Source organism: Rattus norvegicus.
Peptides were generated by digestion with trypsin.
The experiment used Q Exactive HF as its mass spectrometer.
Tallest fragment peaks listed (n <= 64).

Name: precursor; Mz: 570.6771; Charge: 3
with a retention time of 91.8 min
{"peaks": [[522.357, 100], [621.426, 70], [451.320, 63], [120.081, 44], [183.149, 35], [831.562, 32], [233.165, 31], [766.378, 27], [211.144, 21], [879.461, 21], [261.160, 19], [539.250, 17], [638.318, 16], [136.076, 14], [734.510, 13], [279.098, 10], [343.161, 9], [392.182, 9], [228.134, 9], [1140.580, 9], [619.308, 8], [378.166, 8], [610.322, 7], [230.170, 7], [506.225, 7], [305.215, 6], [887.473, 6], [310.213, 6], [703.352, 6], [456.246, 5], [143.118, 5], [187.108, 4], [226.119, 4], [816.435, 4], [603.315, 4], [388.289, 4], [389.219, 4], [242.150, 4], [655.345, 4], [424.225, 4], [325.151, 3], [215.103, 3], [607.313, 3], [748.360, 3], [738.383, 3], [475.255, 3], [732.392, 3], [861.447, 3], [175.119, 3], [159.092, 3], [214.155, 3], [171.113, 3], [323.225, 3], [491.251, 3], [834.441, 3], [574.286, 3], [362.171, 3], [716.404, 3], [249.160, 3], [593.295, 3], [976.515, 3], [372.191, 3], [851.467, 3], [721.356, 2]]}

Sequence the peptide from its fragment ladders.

From precursor m/z 570.6771 and charge 3+, the neutral mass comes to 1709.009 Da.

y series, C-terminal end first, starting from the mass of water plus a proton (19.018):
y1 451.320: +432.302 = K(+304.21)
y2 522.357: +71.037 = A
y3 621.426: +99.069 = V
y4 734.510: +113.084 = L/I
y5 831.562: +97.052 = P
Last y ion to whole peptide (MH+): 878.45 = an open gap

In the b series, reading runs from the N-terminus and begins at a proton (1.007):
b2 261.160: +260.153 = perhaps F + L/I (order unknown)
b3 424.225: +163.065 = Y
b4 539.250: +115.025 = D
b5 638.318: +99.068 = V
b6 766.378: +128.060 = Q
b7 879.461: +113.083 = L/I
b8 976.515: +97.054 = P

Result: [260.153]YDVQLPLVAK[+304.2071], incomplete where a mass is shown. Leu and Ile weigh the same, so both are written L.

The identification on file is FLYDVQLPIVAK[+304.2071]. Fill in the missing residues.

FL accounts for the 260.153 gap (calc. 260.152).
Whole peptide: calculated 1709.009 Da, measured 1709.009.

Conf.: very high, 99%
Fragment matches: F immonium at 120.08, Y immonium at 136.08, int. VA-CO at 143.12, int. VA at 171.11, int. LP-CO at 183.15, int. DV-CO at 187.11, int. LP at 211.14, int. QL-CO at 214.16, int. DV at 215.10, int. VQ at 228.13, a2 at 233.17, int. QL at 242.15, b2 at 261.16, int. YD at 279.10, cleaved tag at 305.22, int. PIV at 310.21, int. DVQ at 343.16, int. YDV at 378.17, int. LYD at 392.18, b3 at 424.23, y1 at 451.32, int. DVQL at 456.25, int. LYDV at 491.25, int. YDVQ at 506.23, y2 at 522.36, b4 at 539.25, a5 at 610.32, y3 at 621.43, b5 at 638.32, y4 at 734.51, a6 at 738.38, b6-H2O at 748.36, b6 at 766.38, y5 at 831.56, a7 at 851.47, b7-H2O at 861.45, b7 at 879.46, b8 at 976.52